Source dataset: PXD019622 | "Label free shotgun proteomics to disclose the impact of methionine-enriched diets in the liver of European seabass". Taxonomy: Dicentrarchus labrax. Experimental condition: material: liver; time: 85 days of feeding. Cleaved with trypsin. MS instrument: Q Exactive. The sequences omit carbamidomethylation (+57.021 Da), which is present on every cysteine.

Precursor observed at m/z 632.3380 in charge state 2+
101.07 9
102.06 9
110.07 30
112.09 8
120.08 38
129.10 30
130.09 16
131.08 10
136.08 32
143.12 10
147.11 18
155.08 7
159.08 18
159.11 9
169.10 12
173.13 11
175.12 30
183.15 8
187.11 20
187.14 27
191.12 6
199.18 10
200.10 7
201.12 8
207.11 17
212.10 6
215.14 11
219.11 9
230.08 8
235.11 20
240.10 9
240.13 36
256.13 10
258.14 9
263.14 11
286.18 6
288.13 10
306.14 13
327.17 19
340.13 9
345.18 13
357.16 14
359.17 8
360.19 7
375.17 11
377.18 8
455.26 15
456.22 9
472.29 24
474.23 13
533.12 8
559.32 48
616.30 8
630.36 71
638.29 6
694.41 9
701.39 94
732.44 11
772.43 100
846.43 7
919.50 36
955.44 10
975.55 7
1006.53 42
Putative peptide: ASVSFAAASPLSR
ID confidence: high
Mods: none | Chemical formula: C55H90N16O18 | Monoisotopic mass: 1262.6619 Da | Precursor mass error: -0.4 ppm | Intensity explained: 67% | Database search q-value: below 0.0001 | Protein: Si:ch211-243g18.2 (si:ch211-243g18.2, A0A8C4I6J9) | Location: 33-45 | Neutral mass: 1262.661 Da
Identified fragments: 112.09 immonium R-NH3 | 120.08 immonium F | 131.08 a2 | 159.08 b2 | 159.11 int SV-CO | 169.10 int SV-H2O | 173.13 int LS-CO | 175.12 y1 | 187.11 int SV | 191.12 int FA-CO | 201.12 int LS | 207.11 int SF-CO | 219.11 int FA | 235.11 int SF | 240.13 b3-H2O | 256.13 int ASP | 258.14 b3 | 288.13 int SFA-H2O | 306.14 int SFA | 327.17 b4-H2O | 345.18 b4 | 377.18 int SFAA | 455.26 y4-NH3 | 472.29 y4 | 474.23 b5-H2O | 559.32 y5 | 616.30 b7-H2O | 630.36 y6 | 701.39 y7 | 772.43 y8 | 919.50 y9 | 1006.53 y10